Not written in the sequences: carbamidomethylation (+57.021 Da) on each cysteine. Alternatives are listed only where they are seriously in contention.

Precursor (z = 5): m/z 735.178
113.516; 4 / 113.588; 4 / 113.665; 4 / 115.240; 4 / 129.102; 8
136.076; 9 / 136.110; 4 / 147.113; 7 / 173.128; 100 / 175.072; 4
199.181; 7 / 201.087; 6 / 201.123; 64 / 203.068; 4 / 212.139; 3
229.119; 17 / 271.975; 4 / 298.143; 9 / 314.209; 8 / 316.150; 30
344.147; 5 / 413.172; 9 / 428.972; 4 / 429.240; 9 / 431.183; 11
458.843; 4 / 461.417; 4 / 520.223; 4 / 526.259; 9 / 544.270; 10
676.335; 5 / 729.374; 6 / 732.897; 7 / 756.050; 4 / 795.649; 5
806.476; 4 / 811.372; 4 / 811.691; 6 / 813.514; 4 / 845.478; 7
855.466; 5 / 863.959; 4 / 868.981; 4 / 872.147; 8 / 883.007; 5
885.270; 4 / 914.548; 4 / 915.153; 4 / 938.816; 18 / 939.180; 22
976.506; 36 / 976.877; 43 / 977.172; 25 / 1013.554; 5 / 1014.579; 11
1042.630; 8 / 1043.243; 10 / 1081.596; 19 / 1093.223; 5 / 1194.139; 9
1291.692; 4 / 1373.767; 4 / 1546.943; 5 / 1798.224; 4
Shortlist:
#1 SLDLDSIIAEVKAQYEDIAQKSKAEAESLYQSK isolated at M+1: 45%
#2 SLDLDSIIAEVKAQYEDIAQKSKAEAESLYQ[Deamidated]SK: 10%
Measured neutral mass: 3670.854 Da (M+1 peak)
What each peak is (top candidate):
y1	147.113
y25³⁺	938.816
y26³⁺	976.506
b2	201.123
b3	316.150
b4	429.240
b5	544.270
y1-H2O	129.102
b3-H2O	298.143
b5-H2O	526.259
a2	173.128
internal DS-CO	175.072
internal AE	201.087
internal DS	203.068
internal LD	229.119
internal SII	314.209
internal DLD	344.147
Y immonium	136.076

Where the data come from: Source organism: Homo sapiens. Proteins were subjected to digestion with trypsin. MS/MS fragmentation: HCD.